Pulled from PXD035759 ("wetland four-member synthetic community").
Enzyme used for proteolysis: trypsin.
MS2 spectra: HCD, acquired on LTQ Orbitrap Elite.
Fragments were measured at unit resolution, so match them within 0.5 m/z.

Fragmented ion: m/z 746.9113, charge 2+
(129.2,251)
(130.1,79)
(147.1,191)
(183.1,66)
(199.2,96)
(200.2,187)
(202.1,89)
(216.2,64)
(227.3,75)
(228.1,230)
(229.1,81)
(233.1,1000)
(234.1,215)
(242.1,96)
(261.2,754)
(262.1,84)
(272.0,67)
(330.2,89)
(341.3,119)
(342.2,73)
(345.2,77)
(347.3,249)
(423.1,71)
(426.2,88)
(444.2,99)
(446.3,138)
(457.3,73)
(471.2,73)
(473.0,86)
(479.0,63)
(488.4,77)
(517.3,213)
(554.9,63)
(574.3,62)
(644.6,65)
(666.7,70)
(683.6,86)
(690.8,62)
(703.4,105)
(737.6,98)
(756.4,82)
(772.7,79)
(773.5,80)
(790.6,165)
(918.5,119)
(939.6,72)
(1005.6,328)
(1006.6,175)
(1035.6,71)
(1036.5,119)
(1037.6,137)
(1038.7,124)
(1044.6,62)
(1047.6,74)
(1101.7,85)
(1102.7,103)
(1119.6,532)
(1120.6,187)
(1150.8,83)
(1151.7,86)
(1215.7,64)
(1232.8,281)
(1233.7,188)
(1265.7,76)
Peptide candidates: {"IFINSQSWAVLSK": "99%"}
Formula: C70H109N17O19
Error: -0.3 ppm
From protein: Glycosyltransferase 36 (Ccel_1439, B8I1W7)
Position in protein: 559-571
Precursor neutral mass: 1491.808 Da
Fragment annotation:
* 147.1 = y1+
* 347.3 = y3+
* 446.3 = y4+
* 517.3 = y5+
* 790.6 = y7+
* 918.5 = y8+
* 1005.6 = y9+
* 1119.6 = y10+
* 1232.8 = y11+
* 261.2 = b2+
* 488.4 = b4+
* 1047.6 = b9+
* 129.2 = y1-H2O+
* 216.2 = y2-H2O+
* 330.2 = y3-NH3+
* 1101.7 = y10-H2O+
* 1215.7 = y11-NH3+
* 471.2 = b4-NH3+
* 233.1 = a2+
* 703.4 = y6+ or b6+
* 1006.6 = y9+ isotope
* 1120.6 = y10+ isotope
* 1233.7 = y11+ isotope